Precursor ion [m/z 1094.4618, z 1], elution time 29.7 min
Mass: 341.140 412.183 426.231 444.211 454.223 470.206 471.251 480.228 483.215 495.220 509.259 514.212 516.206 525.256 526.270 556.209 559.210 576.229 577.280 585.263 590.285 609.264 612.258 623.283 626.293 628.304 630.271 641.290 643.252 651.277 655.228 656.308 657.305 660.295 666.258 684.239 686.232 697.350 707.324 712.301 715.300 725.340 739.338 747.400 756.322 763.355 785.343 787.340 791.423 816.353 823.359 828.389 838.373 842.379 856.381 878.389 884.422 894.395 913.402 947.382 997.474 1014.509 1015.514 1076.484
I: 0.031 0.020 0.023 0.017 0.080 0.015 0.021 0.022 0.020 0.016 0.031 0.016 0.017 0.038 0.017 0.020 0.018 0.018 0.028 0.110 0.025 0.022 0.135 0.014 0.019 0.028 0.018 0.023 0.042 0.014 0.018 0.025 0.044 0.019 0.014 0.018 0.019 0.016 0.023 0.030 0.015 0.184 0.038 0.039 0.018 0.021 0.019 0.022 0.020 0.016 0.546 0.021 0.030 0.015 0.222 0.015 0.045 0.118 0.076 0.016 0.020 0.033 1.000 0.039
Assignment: AEAPGGELMGY
Probability: 90%
PTMs: none
Molecular formula: C47H71N11O17S
Calculated monoisotopic mass: 1093.4750 Da
Precursor error: -18.7 ppm
Bonds covered: 7 of 10
Source protein: N-alpha-acetyltransferase 20 (NAA20, P61599)
Neutral mass: 1093.455 Da
Order taken from the database: A1-E2, P4-G6
Ions assigned: 341.140 -> int(PGGE); 454.223 -> int(PGGEL); 483.215 -> b6; 585.263 -> int(PGGELM); 612.258 -> b7; 651.277 -> y6-H2O; 697.350 -> a8; 707.324 -> b8-H2O; 725.340 -> b8; 823.359 -> y8; 828.389 -> a9; 838.373 -> b9-H2O; 856.381 -> b9; 894.395 -> y9; 913.402 -> b10

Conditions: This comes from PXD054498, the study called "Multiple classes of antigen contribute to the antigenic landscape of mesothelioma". Organism of origin: Homo sapiens. Conditions of this sample: material: pleural effusion cells; clinical group: epithelioid malignant pleural mesothelioma; extract: HLA class I peptides (W6/32 immunoprecipitation). Which protease was used? None; the peptides were measured undigested. Instrument for these spectra: Bruker Daltonics timsTOF series.